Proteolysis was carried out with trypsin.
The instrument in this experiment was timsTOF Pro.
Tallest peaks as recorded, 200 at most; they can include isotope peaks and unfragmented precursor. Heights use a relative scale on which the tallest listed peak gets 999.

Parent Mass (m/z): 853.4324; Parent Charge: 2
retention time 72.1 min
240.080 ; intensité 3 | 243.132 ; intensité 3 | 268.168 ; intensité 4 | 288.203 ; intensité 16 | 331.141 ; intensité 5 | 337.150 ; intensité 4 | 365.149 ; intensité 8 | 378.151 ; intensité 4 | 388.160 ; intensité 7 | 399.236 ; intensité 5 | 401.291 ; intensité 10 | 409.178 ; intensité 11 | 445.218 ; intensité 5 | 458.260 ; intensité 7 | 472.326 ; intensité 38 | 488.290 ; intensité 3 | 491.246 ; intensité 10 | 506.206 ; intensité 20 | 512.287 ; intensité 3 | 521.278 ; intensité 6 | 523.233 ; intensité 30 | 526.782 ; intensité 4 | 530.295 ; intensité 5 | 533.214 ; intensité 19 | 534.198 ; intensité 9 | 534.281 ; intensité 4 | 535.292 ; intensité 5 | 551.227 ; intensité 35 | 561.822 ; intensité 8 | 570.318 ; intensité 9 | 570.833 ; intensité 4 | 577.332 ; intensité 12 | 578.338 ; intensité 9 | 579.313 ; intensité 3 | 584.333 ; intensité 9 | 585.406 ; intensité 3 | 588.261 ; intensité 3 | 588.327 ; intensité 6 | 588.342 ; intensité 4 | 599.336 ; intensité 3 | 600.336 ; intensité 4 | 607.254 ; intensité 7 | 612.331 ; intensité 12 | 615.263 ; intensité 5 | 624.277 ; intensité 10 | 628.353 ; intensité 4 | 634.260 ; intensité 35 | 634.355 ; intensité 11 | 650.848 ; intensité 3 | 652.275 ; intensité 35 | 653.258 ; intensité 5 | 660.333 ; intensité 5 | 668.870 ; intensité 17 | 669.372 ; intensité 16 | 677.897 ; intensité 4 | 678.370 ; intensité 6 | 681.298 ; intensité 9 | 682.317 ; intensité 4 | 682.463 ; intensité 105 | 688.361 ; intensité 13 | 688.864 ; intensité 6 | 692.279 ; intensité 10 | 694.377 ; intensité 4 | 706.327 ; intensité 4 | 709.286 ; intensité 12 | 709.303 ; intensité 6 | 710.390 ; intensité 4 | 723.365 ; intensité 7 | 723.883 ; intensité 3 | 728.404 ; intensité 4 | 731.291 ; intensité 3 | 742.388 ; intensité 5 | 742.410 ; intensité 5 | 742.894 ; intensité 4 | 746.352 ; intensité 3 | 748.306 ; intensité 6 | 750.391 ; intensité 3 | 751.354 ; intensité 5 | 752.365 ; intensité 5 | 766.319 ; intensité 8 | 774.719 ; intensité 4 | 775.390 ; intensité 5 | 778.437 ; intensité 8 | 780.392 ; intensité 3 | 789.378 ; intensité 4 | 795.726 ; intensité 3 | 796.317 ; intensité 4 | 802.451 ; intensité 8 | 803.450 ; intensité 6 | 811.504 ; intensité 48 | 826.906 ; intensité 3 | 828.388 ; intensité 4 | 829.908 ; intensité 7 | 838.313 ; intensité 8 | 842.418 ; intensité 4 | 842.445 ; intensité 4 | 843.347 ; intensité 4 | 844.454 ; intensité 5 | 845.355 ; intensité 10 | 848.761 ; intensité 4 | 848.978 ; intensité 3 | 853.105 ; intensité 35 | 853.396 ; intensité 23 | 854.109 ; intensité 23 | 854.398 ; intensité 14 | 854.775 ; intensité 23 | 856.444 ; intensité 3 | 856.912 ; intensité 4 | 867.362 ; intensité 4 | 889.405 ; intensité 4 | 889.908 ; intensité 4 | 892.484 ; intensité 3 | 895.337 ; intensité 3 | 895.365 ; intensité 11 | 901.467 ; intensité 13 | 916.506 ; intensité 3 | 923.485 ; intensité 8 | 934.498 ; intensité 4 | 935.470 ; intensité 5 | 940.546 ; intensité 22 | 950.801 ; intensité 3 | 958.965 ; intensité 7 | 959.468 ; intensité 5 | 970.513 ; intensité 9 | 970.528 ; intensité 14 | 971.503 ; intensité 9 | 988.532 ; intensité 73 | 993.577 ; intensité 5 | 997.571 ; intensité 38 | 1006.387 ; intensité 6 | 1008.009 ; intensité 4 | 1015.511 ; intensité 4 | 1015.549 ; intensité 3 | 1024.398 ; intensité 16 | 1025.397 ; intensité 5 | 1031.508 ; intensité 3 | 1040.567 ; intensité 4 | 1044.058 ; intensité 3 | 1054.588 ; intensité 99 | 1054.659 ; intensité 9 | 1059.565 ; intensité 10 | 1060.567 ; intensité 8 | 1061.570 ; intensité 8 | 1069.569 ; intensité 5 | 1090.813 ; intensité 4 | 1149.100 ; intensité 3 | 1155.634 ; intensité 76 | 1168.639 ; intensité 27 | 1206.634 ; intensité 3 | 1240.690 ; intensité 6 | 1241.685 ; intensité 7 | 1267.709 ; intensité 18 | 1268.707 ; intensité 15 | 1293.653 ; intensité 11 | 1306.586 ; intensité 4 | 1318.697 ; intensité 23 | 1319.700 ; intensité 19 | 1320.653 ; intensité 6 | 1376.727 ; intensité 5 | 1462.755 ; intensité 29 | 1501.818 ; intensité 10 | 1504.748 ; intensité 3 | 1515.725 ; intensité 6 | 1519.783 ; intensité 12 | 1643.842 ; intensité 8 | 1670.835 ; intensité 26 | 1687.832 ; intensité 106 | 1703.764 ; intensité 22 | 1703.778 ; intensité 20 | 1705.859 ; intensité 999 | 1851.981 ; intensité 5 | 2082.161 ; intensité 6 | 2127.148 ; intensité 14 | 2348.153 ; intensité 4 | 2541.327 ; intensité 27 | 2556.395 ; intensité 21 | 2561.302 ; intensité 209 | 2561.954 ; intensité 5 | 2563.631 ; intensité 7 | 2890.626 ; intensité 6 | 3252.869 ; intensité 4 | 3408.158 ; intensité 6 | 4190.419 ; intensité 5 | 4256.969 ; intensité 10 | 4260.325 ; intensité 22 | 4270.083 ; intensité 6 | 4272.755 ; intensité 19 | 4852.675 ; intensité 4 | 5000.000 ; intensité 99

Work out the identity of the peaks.
288.203  y2
331.141  b3
365.149  internal-GSGY
388.160  b4
401.291  y3
472.326  y4
523.233  a5
533.214  b5-18
551.227  b5
585.406  y5
624.277  a6
634.260  b6-18
650.848  y12-18^2
652.275  b6
681.298  a7
682.463  y6
688.361  y13^2
688.864  y13^2 13C
709.286  b7
723.365  y14-17^2
748.306  b8-18
766.319  b8
811.504  y7
867.362  a9
895.365  b9
940.546  y8
997.571  y9
1006.387  b10-18
1024.398  b10
1025.397  b10 13C
1054.588  y10
1155.634  y11
1318.697  y12
1319.700  y12 13C
1462.755  y14
1519.783  y15
1705.859  p

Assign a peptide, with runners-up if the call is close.
* WGSGYTGGEEPLALLR, very high, 99%
Likely co-fragmented peptide: VETGVLKPNMVVSFAPSSLQTEVK/3 at m/z 854.13, with y9 988.532, y10 1059.565, b10 1069.569, b11 1168.639, y11 1206.634, b12 1267.709, b14 1501.818